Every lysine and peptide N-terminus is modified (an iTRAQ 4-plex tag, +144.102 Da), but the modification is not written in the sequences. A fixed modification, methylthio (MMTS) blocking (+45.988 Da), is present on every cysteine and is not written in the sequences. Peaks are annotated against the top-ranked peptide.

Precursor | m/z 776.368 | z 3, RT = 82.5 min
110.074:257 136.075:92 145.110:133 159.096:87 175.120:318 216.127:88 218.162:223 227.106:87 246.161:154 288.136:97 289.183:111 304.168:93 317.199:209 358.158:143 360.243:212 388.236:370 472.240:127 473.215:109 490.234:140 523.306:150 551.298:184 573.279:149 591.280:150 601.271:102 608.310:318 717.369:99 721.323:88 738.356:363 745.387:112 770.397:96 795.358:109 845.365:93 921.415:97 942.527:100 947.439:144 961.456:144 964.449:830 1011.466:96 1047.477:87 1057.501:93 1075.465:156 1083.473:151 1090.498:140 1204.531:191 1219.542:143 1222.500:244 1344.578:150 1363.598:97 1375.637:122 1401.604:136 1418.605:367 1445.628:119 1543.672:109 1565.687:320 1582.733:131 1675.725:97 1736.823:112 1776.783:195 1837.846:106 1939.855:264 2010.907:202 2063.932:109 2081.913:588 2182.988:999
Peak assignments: y1 +R at 175.120, y3 +WE at 490.234, y4 +T at 591.280, y5 +F at 738.356, y7 +PE at 964.449, y12 at 1582.733, y14 +GH at 1776.783, y15 +Y at 1939.855, y16 +A at 2010.907, y17 +A at 2081.913, b1 +T at 246.161, b2 +A at 317.199, b3 +A at 388.236, b4 +Y at 551.298, b5 +G at 608.310, b6 +H at 745.387, b14 at 1736.823, b15 +T at 1837.846, y3-NH3 at 473.215, y4-H2O at 573.279, y5-NH3 at 721.323, y7-NH3 at 947.439, y8-H2O at 1075.465, y9-H2O at 1204.531, y12-NH3 at 1565.687, y17-H2O at 2063.932, a1 at 218.162, a3 at 360.243, TW internal at 288.136, immonium H at 110.074, immonium Y at 136.075, whole tag at 145.110
Sequence: TAAYGHFGREEPEFTWER
Posterior probability: 0.99
Could also be: none
Modifications: only the fixed ones
Theoretical neutral mass: 2326.0889 Da
Bond coverage: 11 of 17
Species: Acidithiobacillus ferrooxidans
Stretches of unproven order: F7-E11, P12-E13, W16-E17

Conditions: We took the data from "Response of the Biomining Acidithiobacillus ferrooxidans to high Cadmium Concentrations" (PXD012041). Sample: Acidithiobacillus ferrooxidans ATCC 53993. Conditions of this sample: strain: ATCC 53993; material: cells; itraq mix: control (114), adapted to 100 mM CdSO4 (115), 60 min shock in 75 mM CdSO4 (116). Digest: trypsin. The measurements were made on TripleTOF 5600.